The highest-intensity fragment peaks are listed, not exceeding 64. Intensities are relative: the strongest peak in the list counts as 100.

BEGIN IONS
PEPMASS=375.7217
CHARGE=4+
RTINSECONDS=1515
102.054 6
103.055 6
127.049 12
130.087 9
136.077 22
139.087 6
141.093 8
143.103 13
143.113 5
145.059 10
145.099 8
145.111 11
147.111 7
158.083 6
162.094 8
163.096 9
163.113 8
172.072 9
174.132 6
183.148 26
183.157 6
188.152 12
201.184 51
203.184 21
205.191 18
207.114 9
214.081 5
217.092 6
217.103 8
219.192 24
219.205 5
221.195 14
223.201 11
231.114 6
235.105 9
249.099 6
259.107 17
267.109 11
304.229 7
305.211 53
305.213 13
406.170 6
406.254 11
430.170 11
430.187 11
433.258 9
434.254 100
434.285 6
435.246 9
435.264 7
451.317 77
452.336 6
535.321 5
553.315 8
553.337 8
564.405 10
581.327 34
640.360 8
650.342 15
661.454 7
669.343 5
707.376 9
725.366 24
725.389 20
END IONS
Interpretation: [+304.2054]-EFSGNPIK[+304.2054]
Confidence in the match: almost certain
Elemental formula: C54[13C]14H110N16[15N]2O19; Precursor mass error: -1.9 ppm; Backbone bonds with an ion: 6 of 7; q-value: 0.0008; Precursor neutral mass: 1498.858 Da; Order taken from the database: S3-G4
Peak labels: 102.054: immonium E, 305.211: intact tag, 406.170: int(FSGN), 406.254: a1, 434.254: b1, 434.285: y1-NH3, 451.317: y1, 553.337: a2, 564.405: y2, 581.327: b2, 640.360: a3, 650.342: b3-H2O, 661.454: y3, 707.376: b4-H2O, 725.366: b4

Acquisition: The analysed material came from Felis catus. Cats were orally infected with Toxoplasma gondii PRU cysts or given PBS, and six organs were harvested on day 7 post-infection. iTRAQ 8-plex proteomics compared infected and control cats in each organ. Sample details: time: 7 days post-infection. Digested with trypsin. Instrument: TripleTOF 5600.